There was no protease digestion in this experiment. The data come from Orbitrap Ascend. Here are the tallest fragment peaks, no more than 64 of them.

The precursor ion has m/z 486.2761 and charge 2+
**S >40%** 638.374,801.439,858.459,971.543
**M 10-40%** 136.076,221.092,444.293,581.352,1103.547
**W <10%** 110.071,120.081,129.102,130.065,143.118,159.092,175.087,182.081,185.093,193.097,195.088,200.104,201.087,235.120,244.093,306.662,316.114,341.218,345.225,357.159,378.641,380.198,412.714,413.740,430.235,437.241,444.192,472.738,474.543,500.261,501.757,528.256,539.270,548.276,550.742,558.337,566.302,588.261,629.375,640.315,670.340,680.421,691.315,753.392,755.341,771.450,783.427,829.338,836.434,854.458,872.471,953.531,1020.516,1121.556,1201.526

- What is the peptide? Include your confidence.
  * IGYGHVRAV (99%)

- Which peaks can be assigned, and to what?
  858.459 (y8), 971.543 (precursor), 638.374 (y6), 801.439 (y7), 581.352 (y5), 136.076 (imm(Y)), 444.293 (y4), 221.092 (internal-GY), 110.071 (imm(H)), 345.225 (y3), 783.427 (b7), 193.097 (internal-GY-28), 854.458 (b8), 195.088 (internal-GH), 528.256 (b5), 143.118 (a2), 500.261 (a5)

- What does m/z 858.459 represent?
  m/z 858.459 is assigned as y8, that is, the last 8 residues (GYGHVRAV), charge 1+.